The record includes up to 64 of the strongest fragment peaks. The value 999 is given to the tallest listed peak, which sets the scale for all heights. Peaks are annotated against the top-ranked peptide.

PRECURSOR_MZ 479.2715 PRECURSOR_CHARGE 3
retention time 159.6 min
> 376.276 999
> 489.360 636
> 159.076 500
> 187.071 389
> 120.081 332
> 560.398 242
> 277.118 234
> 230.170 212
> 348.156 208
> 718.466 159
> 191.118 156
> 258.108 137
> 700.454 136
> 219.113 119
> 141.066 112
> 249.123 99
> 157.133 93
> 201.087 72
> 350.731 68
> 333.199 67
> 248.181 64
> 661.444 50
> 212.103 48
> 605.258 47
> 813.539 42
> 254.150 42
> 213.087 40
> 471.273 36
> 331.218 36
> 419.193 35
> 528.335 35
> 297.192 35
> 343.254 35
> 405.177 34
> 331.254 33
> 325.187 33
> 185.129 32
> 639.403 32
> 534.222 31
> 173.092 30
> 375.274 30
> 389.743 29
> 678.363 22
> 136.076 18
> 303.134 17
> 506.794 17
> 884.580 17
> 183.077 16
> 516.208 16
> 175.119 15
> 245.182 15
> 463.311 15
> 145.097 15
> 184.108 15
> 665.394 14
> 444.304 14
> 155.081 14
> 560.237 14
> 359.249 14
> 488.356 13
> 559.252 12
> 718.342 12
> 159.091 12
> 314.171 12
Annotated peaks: 120.081 [Imm-F], 145.097 [internal TA-CO], 155.081 [internal TA-H2O], 157.133 [internal AL-CO], 159.076 [a2], 173.092 [internal TA], 183.077 [internal EA-H2O], 185.129 [internal AL], 187.071 [b2], 191.118 [internal AF-CO], 201.087 [internal EA], 219.113 [internal AF], 230.170 [intact tag], 245.182 [y2²⁺], 249.123 [internal FE-CO], 258.108 [b3], 277.118 [internal FE], 314.171 [internal EAL], 348.156 [internal AFE], 350.731 [y5-H2O²⁺], 359.249 [y1-NH3], 376.276 [y1], 405.177 [b4], 419.193 [internal AAFE], 489.360 [y2], 516.208 [b5-H2O], 534.222 [b5], 560.398 [y3], 605.258 [b6], 661.444 [y4], 700.454 [y5-H2O], 718.342 [b7], 718.466 [y5], 813.539 [y6-H2O], 884.580 [y7-H2O]
Best match: DAAFEALGTALK(+229.16)
Confidence: very high
PTMs: a TMT 6/10/11-plex tag on K12
Elemental formula: C62[13C]4H107N14[15N]O20
Calculated monoisotopic mass: 1434.7921 Da
Mass error: +0.4 ppm
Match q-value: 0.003
Protein match: Cytoskeleton-associated protein 5 (CKAP5, Q14008)
Order taken from the database: D1-A2

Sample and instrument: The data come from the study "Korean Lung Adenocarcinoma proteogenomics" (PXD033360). The biological source of the sample is Homo sapiens. Recorded for this sample: material: lung tissue; clinical group: never-smoker lung adenocarcinoma without EGFR or ALK alteration; extract: tryptic peptides, high-pH reversed-phase fraction, global proteome; fraction: 8. Protease: trypsin. The instrument was Q Exactive, and the fragmentation method was HCD.